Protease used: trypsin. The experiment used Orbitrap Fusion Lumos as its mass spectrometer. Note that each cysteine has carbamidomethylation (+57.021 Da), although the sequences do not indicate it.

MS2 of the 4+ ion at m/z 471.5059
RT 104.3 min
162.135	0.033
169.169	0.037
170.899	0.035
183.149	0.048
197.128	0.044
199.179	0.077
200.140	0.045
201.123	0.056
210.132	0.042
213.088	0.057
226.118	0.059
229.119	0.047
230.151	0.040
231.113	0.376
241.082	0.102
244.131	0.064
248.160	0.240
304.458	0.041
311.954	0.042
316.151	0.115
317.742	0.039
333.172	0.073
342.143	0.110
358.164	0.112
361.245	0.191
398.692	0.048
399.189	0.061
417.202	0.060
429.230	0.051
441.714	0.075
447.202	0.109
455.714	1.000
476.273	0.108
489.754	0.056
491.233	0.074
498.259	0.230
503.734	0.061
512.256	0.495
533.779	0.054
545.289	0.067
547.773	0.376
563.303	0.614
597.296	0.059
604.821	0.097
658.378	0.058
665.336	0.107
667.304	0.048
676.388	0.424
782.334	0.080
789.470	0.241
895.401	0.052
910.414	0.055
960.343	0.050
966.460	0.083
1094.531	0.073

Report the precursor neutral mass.
Using (m/z − 1.00728) × 4, the mass is 1881.994 Da.

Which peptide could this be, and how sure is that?
KN(+0.98)GGLGHMNIALLSDLTK
Probability correct: 95%

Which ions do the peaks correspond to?
m/z 248.160: y2 +TK
m/z 361.245: y3 +L
m/z 476.273: y4 +D
m/z 563.303: y5 +S
m/z 676.388: y6 +L
m/z 789.470: y7 +L
m/z 244.131: b2 +KN(+0.98)
m/z 665.336: b7
m/z 333.172: b7²⁺
m/z 398.692: b8²⁺ +M
m/z 910.414: b9 +N
m/z 455.714: b9²⁺
m/z 512.256: b10²⁺ +I
m/z 1094.531: b11 +A
m/z 547.773: b11²⁺
m/z 230.151: y2-H2O
m/z 545.289: y5-H2O
m/z 658.378: y6-H2O
m/z 226.118: b2-H2O
m/z 447.202: b9-NH3²⁺
m/z 201.123: int(LS)
m/z 229.119: int(DL)
m/z 316.151: int(LSD)

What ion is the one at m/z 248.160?
m/z 248.160 = y2; the last 2 residues (TK), charge 1+.

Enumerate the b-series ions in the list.
b2, b7, b8, b9, b10 and b11.

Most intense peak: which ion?
m/z 455.714 represents b9²⁺, namely the first 9 residues (KNGGLGHMN), charge 2+.